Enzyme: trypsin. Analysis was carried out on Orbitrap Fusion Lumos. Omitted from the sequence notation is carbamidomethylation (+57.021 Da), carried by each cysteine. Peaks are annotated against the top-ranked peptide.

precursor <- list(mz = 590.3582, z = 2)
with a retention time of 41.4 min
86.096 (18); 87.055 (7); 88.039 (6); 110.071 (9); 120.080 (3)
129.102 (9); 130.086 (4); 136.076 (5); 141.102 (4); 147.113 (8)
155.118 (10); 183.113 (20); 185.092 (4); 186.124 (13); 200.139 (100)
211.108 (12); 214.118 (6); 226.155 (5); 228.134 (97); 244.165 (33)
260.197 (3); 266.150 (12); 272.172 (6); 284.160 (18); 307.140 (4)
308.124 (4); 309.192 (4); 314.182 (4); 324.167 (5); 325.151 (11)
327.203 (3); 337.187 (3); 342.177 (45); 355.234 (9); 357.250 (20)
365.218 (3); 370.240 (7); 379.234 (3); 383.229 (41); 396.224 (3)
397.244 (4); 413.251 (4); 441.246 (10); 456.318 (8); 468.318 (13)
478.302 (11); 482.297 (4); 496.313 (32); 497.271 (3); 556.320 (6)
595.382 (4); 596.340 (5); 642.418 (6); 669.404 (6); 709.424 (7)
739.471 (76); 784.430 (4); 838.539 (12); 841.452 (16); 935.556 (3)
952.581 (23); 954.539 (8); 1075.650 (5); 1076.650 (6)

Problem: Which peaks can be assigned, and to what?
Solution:
m/z 147.113: y(1)
m/z 244.165: y(2)
m/z 357.250: y(3)
m/z 456.318: y(4)
m/z 642.418: y(6)
m/z 739.471: y(7)
m/z 370.240: y(7)++
m/z 838.539: y(8)
m/z 952.581: y(9)
m/z 228.134: b(2)
m/z 342.177: b(3)
m/z 441.246: b(4)
m/z 129.102: y(1)-H2O
m/z 130.086: y(1)-NH3
m/z 226.155: y(2)-H2O
m/z 935.556: y(9)-NH3
m/z 211.108: b(2)-NH3
m/z 324.167: b(3)-H2O
m/z 325.151: b(3)-NH3
m/z 87.055: a(1)
m/z 200.139: a(2)
m/z 314.182: a(3)
m/z 413.251: a(4)
m/z 185.092: internal-PS
m/z 186.124: internal-NV-CO
m/z 214.118: internal-NV
m/z 266.150: internal-VPS-H2O
m/z 284.160: internal-VPS
m/z 327.203: internal-LNV
m/z 383.229: internal-VPSV
m/z 496.313: internal-PSVVL
m/z 86.096: L/I immonium

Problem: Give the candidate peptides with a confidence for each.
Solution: NLNVPSVVLPK [99%]
Probable second peptide in the scan: LNLGDINGIPR (2+, m/z 591.34): y(2) 272.172, y(5) 556.320, y(6) 669.404, y(7) 784.430, y(8) 841.452, y(9) 954.539